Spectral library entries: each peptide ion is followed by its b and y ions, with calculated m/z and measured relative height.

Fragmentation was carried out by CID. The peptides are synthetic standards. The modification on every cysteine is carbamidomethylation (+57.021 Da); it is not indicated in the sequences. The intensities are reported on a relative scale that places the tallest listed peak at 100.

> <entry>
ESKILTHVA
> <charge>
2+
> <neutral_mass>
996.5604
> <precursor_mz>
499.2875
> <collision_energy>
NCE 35
189.123 (8) [y2]
229.634 (15) [b4++]
326.182 (12) [y3]
327.203 (8) [y6++]
336.700 (3) [b6++]
345.177 (1) [b3]
391.250 (18) [y7++]
405.229 (23) [b7++]
427.230 (25) [y4]
434.766 (36) [y8++]
454.764 (100) [b8++]
458.261 (8) [b4]
540.314 (36) [y5]
571.345 (10) [b5]
653.398 (21) [y6]
672.393 (4) [b6]
781.493 (4) [y7]
809.452 (15) [b7]

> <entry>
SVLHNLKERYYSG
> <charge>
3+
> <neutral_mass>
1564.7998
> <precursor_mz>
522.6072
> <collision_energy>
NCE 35
187.108 (6) [b2]
396.740 (1) [b7++]
437.251 (1) [b4]
451.722 (2) [y7++]
461.261 (39) [b8++]
508.264 (2) [y8++]
565.285 (5) [y9++]
620.844 (1) [b10++]
633.815 (22) [y10++]
645.299 (3) [y5]
664.378 (3) [b6]
690.357 (100) [y11++]
702.375 (10) [b11++]
739.891 (2) [y12++]
745.891 (6) [b12++]
774.342 (7) [y6]
902.437 (1) [y7]
1129.564 (2) [y9]

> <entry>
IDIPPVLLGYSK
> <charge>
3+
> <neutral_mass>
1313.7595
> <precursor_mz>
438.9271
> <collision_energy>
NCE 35
147.113 (1) [y1]
199.108 (2) [y3++]
227.618 (3) [y4++]
229.118 (4) [b2]
284.160 (26) [y5++]
340.703 (23) [y6++]
342.202 (3) [b3]
397.208 (14) [y3]
454.230 (100) [y4]
487.289 (7) [y9++]
536.308 (16) [b5]
543.832 (14) [y10++]
567.314 (35) [y5]
601.345 (2) [y11++]
635.376 (33) [b6]
680.398 (26) [y6]
748.460 (68) [b7]
779.466 (1) [y7]

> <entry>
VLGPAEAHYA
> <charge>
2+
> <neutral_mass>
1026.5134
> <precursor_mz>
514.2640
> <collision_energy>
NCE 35
213.160 (24) [b2]
253.118 (3) [y2]
270.181 (9) [b3]
379.677 (15) [y7++]
390.177 (3) [y3]
408.188 (85) [y8++]
438.271 (2) [b5]
461.214 (13) [y4]
464.730 (21) [y9++]
469.740 (19) [b9++]
567.314 (4) [b6]
590.257 (5) [y5]
661.294 (5) [y6]
758.347 (19) [y7]
775.410 (3) [b8]
815.368 (100) [y8]
928.452 (3) [y9]